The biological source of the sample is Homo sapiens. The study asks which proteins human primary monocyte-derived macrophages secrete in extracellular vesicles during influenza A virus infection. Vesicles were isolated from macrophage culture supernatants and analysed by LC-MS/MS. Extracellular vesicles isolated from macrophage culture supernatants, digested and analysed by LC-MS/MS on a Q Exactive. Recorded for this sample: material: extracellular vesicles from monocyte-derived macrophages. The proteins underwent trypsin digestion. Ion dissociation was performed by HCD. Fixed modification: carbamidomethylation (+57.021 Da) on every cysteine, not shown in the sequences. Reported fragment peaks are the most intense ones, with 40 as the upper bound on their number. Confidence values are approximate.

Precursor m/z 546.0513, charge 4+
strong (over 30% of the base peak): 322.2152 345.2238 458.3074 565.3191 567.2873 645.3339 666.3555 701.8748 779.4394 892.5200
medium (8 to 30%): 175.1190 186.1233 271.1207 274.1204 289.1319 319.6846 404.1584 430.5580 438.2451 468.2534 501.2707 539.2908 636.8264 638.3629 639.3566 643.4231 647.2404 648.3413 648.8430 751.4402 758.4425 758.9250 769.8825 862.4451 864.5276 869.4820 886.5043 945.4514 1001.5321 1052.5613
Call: [Gln->pyro-Glu]-QGIREVILCKDQDGKIGLR
Match probability: 99%
Mods: cyclisation to pyroglutamate on the N-terminus; Formula: C93H161N29O29S; Calculated monoisotopic mass: 2180.1736 Da; Precursor error: +1.2 ppm; Intensity explained: 92%; From protein: Syntenin-1 (SDCBP, O00560); Residues the ladder does not order: Q1-R4, Q12-D13, G14-K15, G17-L18
Identified fragments: 175.1190 = y1; 186.1233 = int GK; 274.1204 = int LC; 289.1319 = int CK; 322.2152 = y6 2+; 345.2238 = y3; 404.1584 = int CKD; 430.5580 = y11 3+; 438.2451 = b4; 458.3074 = y4; 468.2534 = y12 3+; 501.2707 = y9 2+; 539.2908 = a5; 565.3191 = y10 2+; 567.2873 = b5; 636.8264 = y11-NH3 2+; 638.3629 = a6; 643.4231 = y6; 645.3339 = y11 2+; 648.3413 = b11 2+; 648.8430 = b11 2+ isotope; 666.3555 = b6; 701.8748 = y12 2+; 751.4402 = a7; 769.8825 = b13 2+; 779.4394 = b7; 862.4451 = b15 2+; 864.5276 = a8; 869.4820 = y8-NH3; 886.5043 = y8; 892.5200 = b8; 1001.5321 = y9; 1052.5613 = b9